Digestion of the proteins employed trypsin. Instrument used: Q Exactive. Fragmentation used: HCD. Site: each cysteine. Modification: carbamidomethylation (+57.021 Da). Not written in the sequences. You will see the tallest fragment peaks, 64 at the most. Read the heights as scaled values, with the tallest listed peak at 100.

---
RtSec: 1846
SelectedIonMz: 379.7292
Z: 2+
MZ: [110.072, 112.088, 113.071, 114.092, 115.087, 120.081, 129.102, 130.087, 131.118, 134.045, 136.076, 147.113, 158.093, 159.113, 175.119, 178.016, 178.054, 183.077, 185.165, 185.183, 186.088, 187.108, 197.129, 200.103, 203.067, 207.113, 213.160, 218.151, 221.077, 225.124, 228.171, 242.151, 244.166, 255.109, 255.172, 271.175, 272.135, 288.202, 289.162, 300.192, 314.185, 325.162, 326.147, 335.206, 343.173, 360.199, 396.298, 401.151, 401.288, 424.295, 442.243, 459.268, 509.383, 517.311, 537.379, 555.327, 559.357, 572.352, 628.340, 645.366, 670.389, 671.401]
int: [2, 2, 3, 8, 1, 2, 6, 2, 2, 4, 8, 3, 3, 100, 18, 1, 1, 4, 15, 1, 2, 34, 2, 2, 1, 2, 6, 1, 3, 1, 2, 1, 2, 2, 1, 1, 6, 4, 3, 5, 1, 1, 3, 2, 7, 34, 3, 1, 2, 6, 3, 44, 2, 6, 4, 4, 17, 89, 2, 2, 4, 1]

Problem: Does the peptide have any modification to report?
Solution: Nope.

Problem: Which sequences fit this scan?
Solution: SVLVANR
Chance of being right: 0.95

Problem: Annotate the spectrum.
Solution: 159.113: a(2), 572.352: y(5), 459.268: y(4), 360.199: y(3), 187.108: b(2), 175.119: y(1), 185.165: int. VL-CO, 343.173: y(3)-NH3, 213.160: int. VL, 272.135: y(2)-NH3, 300.192: b(3), 555.327: y(5)-NH3, 158.093: y(1)-NH3, 289.162: y(2), 442.243: y(4)-NH3, 186.088: int. AN, 112.088: Imm-R-NH3

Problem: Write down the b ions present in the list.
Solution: b2 and b3.